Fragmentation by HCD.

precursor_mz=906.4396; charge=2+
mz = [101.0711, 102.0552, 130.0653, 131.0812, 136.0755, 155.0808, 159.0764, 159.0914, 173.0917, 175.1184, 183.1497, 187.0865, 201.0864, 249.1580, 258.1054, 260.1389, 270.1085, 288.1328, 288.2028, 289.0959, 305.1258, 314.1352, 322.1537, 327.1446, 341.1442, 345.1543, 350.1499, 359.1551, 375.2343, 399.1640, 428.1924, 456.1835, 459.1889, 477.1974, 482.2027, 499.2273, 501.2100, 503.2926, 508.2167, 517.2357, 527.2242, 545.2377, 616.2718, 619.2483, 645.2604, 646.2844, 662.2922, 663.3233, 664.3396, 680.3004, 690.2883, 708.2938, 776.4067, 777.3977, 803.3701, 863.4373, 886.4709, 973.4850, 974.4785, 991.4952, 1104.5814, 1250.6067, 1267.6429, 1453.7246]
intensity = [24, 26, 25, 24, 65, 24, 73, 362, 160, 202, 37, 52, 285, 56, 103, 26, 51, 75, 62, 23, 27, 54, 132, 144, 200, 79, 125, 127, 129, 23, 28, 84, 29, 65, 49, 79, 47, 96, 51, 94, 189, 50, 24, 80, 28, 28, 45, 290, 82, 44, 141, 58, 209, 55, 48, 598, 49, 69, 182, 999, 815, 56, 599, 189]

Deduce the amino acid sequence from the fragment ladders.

The precursor at m/z 906.4396, charge 2+, has a neutral mass of 1810.865 Da.

y fragments, read from the C-terminus, starting with one water and one proton (19.018):
y1 175.1184: +156.1006 = R
y2 288.2028: +113.0844 = L/I
y3 375.2343: +87.0315 = S
y4 503.2926: +128.0583 = Q
y5 663.3233: +160.0307 = C(+57.02)
y6 776.4067: +113.0834 = L/I
y7 863.4373: +87.0306 = S
y8 991.4952: +128.0579 = Q
y9 1104.5814: +113.0862 = L/I
y10 1267.6429: +163.0615 = Y
y11 1453.7246: +186.0817 = W
MH+ exceeds the last y ion by 358.15, corresponding to a gap, not read here

b series, read from the N-terminus, starting from a proton (1.007):
b2 201.0864: +200.0791 = a gap that may be A + E (this step gives no order)
b3 258.1054: +57.0190 = G
b4 359.1551: +101.0497 = T
b5 545.2377: +186.0826 = W
b6 708.2938: +163.0561 = Y

So far the sequence reads [200.0791]GTWYLQSLC(+57.02)QSLR, with masses in place of the unread parts. L stands for leucine or isoleucine, which have the same mass.

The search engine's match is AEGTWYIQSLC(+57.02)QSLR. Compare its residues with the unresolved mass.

AE accounts for the 200.0791 gap (calc. 200.080).
Total: 1810.867 Da calculated, 1810.865 Da from the precursor.

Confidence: secure, 99%
Peaks accounted for: 101.0711 imm(Q); 102.0552 imm(E); 131.0812 int(GT-CO); 136.0755 imm(Y); 159.0764 int(GT); 159.0914 imm(W); 173.0917 a2; 175.1184 y1; 201.0864 b2; 258.1054 b3; 260.1389 int(TW-CO); 288.1328 int(TW); 288.2028 y2; 289.0959 int(C(+57.02)Q); 322.1537 int(WY-CO); 327.1446 int(GTW-H2O); 341.1442 b4-H2O; 345.1543 int(GTW); 350.1499 int(WY); 359.1551 b4; 375.2343 y3; 503.2926 y4; 508.2167 int(GTWY); 517.2357 a5; 527.2242 b5-H2O; 545.2377 b5; 663.3233 y5; 680.3004 a6; 690.2883 b6-H2O; 708.2938 b6; 776.4067 y6; 803.3701 b7-H2O; 863.4373 y7; 973.4850 y8-H2O; 974.4785 y8-NH3; 991.4952 y8; 1104.5814 y9; 1250.6067 y10-NH3; 1267.6429 y10; 1453.7246 y11